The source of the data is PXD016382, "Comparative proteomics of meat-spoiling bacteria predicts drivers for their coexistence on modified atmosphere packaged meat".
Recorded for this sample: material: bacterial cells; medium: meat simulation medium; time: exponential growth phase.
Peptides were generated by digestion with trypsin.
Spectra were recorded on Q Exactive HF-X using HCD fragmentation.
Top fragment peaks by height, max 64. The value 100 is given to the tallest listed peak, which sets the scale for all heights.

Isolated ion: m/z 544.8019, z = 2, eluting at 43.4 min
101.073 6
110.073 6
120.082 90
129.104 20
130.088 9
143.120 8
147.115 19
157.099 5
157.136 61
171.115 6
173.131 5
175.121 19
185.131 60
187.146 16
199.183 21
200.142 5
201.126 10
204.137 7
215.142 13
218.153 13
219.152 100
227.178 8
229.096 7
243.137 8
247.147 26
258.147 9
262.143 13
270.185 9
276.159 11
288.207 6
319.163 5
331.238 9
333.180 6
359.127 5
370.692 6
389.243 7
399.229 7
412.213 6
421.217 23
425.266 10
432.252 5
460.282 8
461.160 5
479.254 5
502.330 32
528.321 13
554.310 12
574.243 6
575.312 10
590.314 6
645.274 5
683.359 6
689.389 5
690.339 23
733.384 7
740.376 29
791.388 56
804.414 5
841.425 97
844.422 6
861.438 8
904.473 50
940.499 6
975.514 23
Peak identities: 147.115 is y(1), 218.153 is y(2), 331.238 is y(3), 460.282 is y(4), 575.312 is y(5), 690.339 is y(6), 791.388 is y(7), 904.473 is y(8), 975.514 is y(9), 185.131 is b(2), 129.104 is y(1)-H2O, 130.088 is y(1)-NH3, 200.142 is y(2)-H2O, 201.126 is y(2)-NH3, 479.254 is y(9)-H2O++, 157.136 is a(2), 461.160 is internal TDDE
ID: LALTDDELAK
Confidence in the match: 99%
Modified residues: none | Elemental formula: C47H81N11O18 | Calculated mass: 1087.5761 Da | Explained intensity: 35% | Cleavages seen: 9 of 9 | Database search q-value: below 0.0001